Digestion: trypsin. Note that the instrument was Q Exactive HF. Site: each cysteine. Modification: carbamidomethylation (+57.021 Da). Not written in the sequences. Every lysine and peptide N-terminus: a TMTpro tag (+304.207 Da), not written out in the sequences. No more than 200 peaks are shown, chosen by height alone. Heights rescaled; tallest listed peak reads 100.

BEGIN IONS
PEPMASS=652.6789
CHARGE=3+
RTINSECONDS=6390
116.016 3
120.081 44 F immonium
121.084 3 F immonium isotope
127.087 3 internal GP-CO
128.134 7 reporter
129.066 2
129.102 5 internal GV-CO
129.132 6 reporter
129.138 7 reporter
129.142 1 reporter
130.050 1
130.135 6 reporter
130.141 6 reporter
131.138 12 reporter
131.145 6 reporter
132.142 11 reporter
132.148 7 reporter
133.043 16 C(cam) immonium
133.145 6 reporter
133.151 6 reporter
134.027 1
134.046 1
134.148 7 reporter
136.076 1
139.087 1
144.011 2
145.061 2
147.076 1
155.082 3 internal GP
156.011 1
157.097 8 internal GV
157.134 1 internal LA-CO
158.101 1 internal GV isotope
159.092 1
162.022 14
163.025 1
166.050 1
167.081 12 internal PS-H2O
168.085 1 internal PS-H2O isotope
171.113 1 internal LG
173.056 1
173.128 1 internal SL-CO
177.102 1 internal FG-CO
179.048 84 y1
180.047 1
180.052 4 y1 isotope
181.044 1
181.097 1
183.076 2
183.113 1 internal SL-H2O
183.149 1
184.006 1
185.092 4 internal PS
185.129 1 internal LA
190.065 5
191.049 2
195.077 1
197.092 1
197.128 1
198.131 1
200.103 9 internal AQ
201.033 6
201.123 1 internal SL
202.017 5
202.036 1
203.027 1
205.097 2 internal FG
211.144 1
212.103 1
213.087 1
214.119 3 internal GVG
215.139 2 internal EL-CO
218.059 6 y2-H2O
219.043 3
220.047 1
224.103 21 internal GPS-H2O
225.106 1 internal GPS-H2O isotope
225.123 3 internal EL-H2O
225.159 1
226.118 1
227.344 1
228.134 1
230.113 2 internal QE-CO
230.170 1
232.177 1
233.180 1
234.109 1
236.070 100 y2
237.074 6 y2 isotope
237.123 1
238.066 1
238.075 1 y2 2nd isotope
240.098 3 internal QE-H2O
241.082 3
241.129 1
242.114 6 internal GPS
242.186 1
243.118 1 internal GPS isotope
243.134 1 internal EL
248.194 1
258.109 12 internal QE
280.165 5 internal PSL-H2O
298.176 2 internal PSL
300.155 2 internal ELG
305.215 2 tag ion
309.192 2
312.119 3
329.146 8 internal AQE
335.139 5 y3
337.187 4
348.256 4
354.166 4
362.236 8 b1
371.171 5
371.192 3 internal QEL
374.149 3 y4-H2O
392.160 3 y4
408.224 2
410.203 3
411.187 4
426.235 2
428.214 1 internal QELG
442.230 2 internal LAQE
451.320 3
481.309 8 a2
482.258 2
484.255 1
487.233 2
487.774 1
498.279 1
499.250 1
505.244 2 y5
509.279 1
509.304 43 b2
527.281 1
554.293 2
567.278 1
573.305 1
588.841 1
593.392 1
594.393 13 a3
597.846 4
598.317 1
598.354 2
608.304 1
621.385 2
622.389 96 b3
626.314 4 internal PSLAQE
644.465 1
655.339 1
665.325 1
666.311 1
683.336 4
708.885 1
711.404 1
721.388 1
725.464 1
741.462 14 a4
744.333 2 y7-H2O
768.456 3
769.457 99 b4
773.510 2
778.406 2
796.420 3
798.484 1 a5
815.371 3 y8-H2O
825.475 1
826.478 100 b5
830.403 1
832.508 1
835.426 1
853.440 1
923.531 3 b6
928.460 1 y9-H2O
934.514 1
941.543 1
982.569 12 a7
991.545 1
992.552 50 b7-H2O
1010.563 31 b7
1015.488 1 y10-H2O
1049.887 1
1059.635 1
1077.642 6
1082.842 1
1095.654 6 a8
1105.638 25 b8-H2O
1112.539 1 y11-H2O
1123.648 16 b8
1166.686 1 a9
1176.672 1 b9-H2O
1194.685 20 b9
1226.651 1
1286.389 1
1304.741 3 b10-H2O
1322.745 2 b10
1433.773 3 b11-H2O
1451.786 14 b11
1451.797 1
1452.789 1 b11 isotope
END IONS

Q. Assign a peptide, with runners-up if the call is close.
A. GFLFGPSLAQELGVGC 0.99

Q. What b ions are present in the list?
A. b1, b2, b3, b4, b5, b6, b7, b8, b9, b10 and b11.

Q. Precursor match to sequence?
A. That is an error of +0.1 ppm, since the calculated m/z is 652.6789.

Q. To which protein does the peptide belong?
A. Adenine phosphoribosyltransferase (Aprt, P36972), residues 68 to 83; number of other genes with the same peptide: 1.

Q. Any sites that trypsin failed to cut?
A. No.